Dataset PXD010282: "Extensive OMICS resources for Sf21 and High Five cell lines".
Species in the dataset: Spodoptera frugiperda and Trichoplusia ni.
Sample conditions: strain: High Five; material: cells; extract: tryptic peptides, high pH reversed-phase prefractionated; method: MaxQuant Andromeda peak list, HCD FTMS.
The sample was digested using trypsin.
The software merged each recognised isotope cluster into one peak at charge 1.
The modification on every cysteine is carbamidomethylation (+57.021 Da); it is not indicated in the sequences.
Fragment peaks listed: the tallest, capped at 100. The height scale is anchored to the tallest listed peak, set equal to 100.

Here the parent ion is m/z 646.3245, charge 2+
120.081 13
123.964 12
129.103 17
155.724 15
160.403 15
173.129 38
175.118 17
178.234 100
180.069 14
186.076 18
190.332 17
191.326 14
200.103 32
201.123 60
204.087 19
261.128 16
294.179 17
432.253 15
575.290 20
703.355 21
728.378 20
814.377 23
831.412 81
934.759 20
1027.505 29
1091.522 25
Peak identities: 831.41 [b7]; 201.12 [b2]; 173.13 [a2]; 1091.52 [y9]; 814.38 [b7-NH3]; 703.36 [y6]; 575.29 [y5]; 175.12 [y1]; 261.13 [LM(ox) internal]
Rank 1: SILM(ox)QQNANTR
P(correct): 99%
Calculated mass: 1290.6350 Da
Measured neutral mass: 1290.634 Da
Order taken from the database: S1-I2, L3-Q5, A8-T10